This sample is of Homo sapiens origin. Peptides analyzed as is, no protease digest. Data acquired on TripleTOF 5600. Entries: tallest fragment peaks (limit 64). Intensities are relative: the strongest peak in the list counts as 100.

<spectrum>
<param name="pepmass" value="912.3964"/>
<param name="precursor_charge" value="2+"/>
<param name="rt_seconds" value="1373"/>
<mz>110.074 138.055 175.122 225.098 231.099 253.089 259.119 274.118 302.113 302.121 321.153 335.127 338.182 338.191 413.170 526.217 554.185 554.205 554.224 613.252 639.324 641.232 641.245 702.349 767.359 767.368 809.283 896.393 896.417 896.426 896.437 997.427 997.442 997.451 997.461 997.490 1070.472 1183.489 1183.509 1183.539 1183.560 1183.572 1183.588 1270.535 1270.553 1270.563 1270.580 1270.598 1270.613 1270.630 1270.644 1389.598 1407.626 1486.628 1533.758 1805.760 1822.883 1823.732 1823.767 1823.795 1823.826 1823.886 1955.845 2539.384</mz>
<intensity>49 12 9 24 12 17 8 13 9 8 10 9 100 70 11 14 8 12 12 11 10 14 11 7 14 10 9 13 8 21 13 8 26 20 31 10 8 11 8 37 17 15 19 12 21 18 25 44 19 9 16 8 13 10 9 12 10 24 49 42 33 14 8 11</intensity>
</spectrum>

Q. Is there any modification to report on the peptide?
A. No, nothing to report.

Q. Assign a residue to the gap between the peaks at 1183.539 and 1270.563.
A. A difference of 87.024 is observed; it matches serine (S), residue mass 87.032.

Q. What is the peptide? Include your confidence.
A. {"DWDHSWTEQSVDYR": 0.99}

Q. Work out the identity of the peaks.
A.
ion	m/z
y2	338.182
p	1823.767
Imm-H	110.074
y9	1183.539
y8	997.461
y10	1270.563
b5	641.232
a2	274.118
y11	1407.626
b4	554.205
y6	767.368
y2-NH3	321.153
b2	302.113
y1	175.122
y7	896.417
y11-H2O	1389.598

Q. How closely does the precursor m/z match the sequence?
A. Theoretical m/z 912.3846; mass error +12.9 ppm.

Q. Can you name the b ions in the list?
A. b2, b4 and b5.

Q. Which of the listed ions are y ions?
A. y1, y2, y6, y7, y8, y9, y10 and y11.

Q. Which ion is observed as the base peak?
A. That's y2 at m/z 338.182, in other words the last 2 residues (YR), charge 1+.